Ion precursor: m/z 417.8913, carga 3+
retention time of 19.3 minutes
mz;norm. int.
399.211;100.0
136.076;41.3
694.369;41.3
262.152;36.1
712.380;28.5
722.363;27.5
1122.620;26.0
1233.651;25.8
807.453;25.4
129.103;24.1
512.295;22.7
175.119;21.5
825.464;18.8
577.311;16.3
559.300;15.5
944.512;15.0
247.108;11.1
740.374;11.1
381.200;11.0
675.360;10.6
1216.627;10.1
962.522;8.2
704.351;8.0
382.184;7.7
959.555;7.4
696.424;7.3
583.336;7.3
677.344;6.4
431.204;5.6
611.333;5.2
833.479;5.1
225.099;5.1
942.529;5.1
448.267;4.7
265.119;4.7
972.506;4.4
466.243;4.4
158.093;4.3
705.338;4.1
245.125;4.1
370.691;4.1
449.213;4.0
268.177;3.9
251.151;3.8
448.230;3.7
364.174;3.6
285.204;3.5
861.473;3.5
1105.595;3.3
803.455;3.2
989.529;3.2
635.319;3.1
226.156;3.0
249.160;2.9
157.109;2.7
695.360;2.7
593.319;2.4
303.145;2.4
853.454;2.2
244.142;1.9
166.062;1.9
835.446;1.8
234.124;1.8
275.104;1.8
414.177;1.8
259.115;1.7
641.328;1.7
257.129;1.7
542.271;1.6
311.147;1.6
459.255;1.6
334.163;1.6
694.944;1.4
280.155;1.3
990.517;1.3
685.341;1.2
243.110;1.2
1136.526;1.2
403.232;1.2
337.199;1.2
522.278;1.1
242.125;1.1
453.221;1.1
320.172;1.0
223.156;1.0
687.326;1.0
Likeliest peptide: EYRKYIHSR
Estimated confidence: 99%
Could also be: none found
PTMs: none | Elemental formula: C56H86N18O15 | Calculated mass: 1250.6520 Da | Backbone bonds with an ion: 8 of 8 | Protein's organism: Homo sapiens | Neutral mass: 1250.652 Da | Residues the ladder does not order: none
Annotation:
* 175.119 = y_1
* 262.152 = y_2
* 399.211 = y_3
* 512.295 = y_4
* 675.360 = y_5
* 803.455 = y_6
* 959.555 = y_7
* 1122.620 = y_8
* 449.213 = b_3
* 577.311 = b_4
* 740.374 = b_5
* 370.691 = b_5++
* 853.454 = b_6
* 990.517 = b_7
* 157.109 = y_1-H2O
* 158.093 = y_1-NH3
* 244.142 = y_2-H2O
* 245.125 = y_2-NH3
* 381.200 = y_3-H2O
* 382.184 = y_3-NH3
* 942.529 = y_7-NH3
* 1105.595 = y_8-NH3
* 275.104 = b_2-H2O
* 431.204 = b_3-H2O
* 559.300 = b_4-H2O
* 280.155 = b_4-H2O++
* 722.363 = b_5-H2O
* 835.446 = b_6-H2O
* 972.506 = b_7-H2O
* 265.119 = a_2
* 712.380 = a_5
* 825.464 = a_6
* 962.522 = a_7
* 223.156 = internal-IH-CO
* 225.099 = internal-HS
* 251.151 = internal-IH
* 285.204 = internal-RK
* 320.172 = internal-YR
* 448.267 = internal-YRK
* 611.333 = internal-YRKY
* 136.076 = imm(Y)

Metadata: The sample is from Homo sapiens. Sample details: material: lung tumor tissue; clinical group: non-small cell lung carcinoma; extract: MHC class I immunoprecipitation (W6/32), eluted peptides. The workflow contained no protease digestion step. The mass spectrometer used for acquisition was orbitrap.